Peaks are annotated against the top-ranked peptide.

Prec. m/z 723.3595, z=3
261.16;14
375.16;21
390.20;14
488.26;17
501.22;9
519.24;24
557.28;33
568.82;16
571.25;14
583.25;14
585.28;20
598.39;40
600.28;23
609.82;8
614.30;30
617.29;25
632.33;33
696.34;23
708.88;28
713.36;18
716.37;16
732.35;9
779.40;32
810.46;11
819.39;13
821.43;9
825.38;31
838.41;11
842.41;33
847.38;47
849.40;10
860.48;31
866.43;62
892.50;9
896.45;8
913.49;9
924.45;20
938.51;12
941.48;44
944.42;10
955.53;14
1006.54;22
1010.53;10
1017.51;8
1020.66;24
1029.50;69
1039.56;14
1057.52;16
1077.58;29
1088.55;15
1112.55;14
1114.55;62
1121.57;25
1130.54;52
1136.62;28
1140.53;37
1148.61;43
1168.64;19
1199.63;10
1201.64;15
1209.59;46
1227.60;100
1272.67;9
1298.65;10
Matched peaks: 390.20 -> y3 +ENK; 519.24 -> y4 +E; 632.33 -> y5 +L; 779.40 -> y6 +F; 866.43 -> y7 +S; 1029.50 -> y8 +Y; 1130.54 -> y9 +T; 1227.60 -> y10 +P; 614.30 -> y10^2; 600.28 -> b6; 713.36 -> b7 +L; 842.41 -> b8 +E; 941.48 -> b9 +V; 849.40 -> y7-NH3; 1209.59 -> y10-H2O; 583.25 -> b6-NH3; 696.34 -> b7-NH3; 825.38 -> b8-NH3; 924.45 -> b9-NH3; 1121.57 -> b11-H2O; 913.49 -> a9; 261.16 -> int FL; 617.29 -> int PYNLE; 716.37 -> int PYNLEV
Peptide: GPAPYNLEVPTYSFLEENK (confident)
Matched intensity: 50% | Bond coverage: 11 of 18 | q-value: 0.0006

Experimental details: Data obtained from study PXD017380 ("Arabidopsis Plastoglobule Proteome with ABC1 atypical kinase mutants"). Sample origin: Arabidopsis thaliana. Sample details: strain: Col-0; time: 2.5 weeks growth; medium: soil, 16 hour photoperiod. Proteolytic enzyme: trypsin. The peptides were measured on Q Exactive.